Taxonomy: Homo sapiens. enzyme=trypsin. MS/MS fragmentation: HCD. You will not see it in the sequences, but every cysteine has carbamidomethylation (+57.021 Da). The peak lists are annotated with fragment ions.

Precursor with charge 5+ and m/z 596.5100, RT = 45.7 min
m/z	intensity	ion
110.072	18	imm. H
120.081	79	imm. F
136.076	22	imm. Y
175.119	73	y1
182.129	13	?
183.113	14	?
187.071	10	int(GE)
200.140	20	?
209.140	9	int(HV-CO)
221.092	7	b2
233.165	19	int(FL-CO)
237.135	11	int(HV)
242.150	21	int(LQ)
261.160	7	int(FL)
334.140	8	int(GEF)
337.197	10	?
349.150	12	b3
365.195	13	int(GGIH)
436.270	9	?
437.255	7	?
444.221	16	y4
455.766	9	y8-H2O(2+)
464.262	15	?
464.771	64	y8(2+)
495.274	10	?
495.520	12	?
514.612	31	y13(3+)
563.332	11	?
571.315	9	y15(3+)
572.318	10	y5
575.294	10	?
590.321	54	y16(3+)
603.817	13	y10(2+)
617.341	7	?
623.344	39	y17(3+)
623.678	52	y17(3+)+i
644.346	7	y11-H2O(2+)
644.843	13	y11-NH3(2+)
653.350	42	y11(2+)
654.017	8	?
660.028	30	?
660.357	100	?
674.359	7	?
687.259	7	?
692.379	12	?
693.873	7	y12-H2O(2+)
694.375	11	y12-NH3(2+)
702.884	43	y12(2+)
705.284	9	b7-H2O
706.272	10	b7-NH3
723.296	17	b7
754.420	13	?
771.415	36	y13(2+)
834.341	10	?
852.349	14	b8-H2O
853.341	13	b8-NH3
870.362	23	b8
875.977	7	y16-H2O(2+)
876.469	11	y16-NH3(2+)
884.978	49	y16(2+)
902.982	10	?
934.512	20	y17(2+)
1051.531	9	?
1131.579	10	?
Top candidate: YGQSTGEFLQVGGIHVVYDLSRKPGDR
Estimated probability: 99%
Molecular formula: C132H204N38O41
Theoretical neutral mass: 2977.5046 Da
Precursor error: +3.0 ppm
Explained intensity: 73%
From protein: 5'-nucleotidase (NT5E, P21589)
Protein positions: 442-468
Organism: Homo sapiens